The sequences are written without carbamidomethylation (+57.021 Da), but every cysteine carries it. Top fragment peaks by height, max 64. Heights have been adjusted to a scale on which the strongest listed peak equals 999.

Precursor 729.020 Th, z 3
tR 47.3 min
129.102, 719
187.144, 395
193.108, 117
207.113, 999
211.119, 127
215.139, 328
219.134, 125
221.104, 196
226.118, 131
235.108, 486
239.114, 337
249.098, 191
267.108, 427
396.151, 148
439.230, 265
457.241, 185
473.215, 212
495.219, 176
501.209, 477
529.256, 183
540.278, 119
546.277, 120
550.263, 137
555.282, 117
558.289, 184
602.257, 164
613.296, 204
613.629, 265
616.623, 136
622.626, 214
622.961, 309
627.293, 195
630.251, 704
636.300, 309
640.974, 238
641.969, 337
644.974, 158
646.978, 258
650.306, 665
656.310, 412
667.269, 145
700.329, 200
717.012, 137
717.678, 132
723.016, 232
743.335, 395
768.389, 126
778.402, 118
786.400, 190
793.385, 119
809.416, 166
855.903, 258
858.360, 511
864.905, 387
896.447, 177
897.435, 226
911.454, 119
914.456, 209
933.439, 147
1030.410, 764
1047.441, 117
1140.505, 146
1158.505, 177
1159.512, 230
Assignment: SFEHELDGDKIQEVTHTLS
Match probability: 99%
Alternatives: -
PTMs: none; Elemental formula: C94H145N25O35; Explained intensity: 67%; Source protein: Peptide antibiotic transporter SbmA (sbmA, P0AFY7); Taxon: Escherichia coli; Measured neutral mass: 2184.038 Da
Fragment matches: 207.113: a2, 1030.410: b9, 630.251: b5, 858.360: b7, 235.108: b2, 501.209: b4, 267.108: internal-EH, 187.144: internal-TL-CO, 743.335: b6, 864.905: b15^2+, 239.114: internal-TH, 215.139: internal-TL, 636.300: b11^2+, 439.230: y4-H2O, 855.903: b15-H2O^2+, 723.016: p-H2O^3+, 1159.512: b10 isotope, 897.435: y8-NH3, 473.215: a4, 914.456: y8, 700.329: b12^2+, 221.104: internal-TH-H2O, 627.293: b11-H2O^2+, 249.098: internal-EH-H2O, 786.400: y7, 457.241: y4, 558.289: y5, 896.447: y8-H2O, 1158.505: b10, 495.219: internal-HELD, 602.257: a5, 396.151: internal-EHE, 933.439: b16^2+, 1140.505: b10-H2O, 211.119: internal-TH-CO, 768.389: y7-H2O, 219.134: y2, 911.454: y16^2+, 540.278: y5-H2O, 778.402: y14^2+

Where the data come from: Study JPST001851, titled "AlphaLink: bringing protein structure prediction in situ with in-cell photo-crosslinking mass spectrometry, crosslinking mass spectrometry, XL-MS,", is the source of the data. Origin (species): Escherichia coli. Escherichia coli K12 cells were grown with the photo-reactive amino acid photo-leucine and UV crosslinked in vivo; the membrane fraction was digested and crosslinked peptides enriched by strong cation exchange and size-exclusion chromatography. The crosslinks serve as distance restraints for AlphaLink, a modified AlphaFold2 that integrates experimental contacts into structure prediction. Digestion of the proteins employed trypsin. Source instrument: Orbitrap Fusion Lumos.